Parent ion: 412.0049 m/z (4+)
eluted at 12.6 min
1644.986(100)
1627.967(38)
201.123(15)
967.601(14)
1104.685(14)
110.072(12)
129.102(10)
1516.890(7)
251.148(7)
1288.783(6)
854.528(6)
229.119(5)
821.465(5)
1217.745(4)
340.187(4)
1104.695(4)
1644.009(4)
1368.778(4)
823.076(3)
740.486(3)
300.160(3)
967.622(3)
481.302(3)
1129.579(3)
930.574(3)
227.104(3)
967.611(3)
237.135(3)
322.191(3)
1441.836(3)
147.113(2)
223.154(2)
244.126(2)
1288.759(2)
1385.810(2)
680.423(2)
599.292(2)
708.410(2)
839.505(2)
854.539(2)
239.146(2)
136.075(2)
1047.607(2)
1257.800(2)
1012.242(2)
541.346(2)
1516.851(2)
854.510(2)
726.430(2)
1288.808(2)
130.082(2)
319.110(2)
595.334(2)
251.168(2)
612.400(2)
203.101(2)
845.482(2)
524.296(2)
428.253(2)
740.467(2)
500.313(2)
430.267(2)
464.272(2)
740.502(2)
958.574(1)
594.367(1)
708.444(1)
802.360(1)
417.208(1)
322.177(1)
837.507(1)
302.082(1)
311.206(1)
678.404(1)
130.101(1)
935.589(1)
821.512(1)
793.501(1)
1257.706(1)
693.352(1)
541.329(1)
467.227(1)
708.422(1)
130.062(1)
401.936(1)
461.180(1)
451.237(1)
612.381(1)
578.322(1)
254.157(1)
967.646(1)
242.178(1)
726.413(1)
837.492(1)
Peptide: KDIALHLNPRLNIK
Chance of being right: 99%
Mods: none | Mass error: +4.2 ppm | Explained intensity: 54% | Bonds covered: 10 of 13 | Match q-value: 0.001 | Organism: Homo sapiens | Neutral mass: 1643.990 Da
Marked peaks:
- 1644.986: precursor
- 967.601: y8
- 1104.685: y9
- 110.072: Imm-H
- 129.102: y1-H2O
- 1516.890: y13
- 1288.783: y11
- 854.528: y7
- 1217.745: y10
- 340.187: b3-NH3
- 1368.778: b12-NH3
- 740.486: y6
- 300.160: internal-DIA
- 227.104: b2-NH3
- 322.191: internal-ALH
- 147.113: y1
- 244.126: b2
- 1385.810: b12
- 130.082: y1-NH3
- 524.296: b5-NH3
- 428.253: b4
- 500.313: b13+++
- 430.267: y11+++
- 594.367: internal-PRLNI
- 678.404: b6
- 541.329: b5
- 837.492: y7-NH3

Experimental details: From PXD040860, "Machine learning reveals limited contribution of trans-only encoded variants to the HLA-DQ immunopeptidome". The sample was obtained from Homo sapiens. Recorded for this sample: run type: fraction series; strain: IHW09061; material: HLA-homozygous B lymphoblastoid cells; medium: RPMI with 15% fetal bovine serum and sodium pyruvate; extract: HLA-DQ-bound peptides (SPVL3 antibody affinity eluate); fraction: RP-HPLC fraction 20. Note that the peptides were measured with no protease digestion. Data were collected on TripleTOF 5600.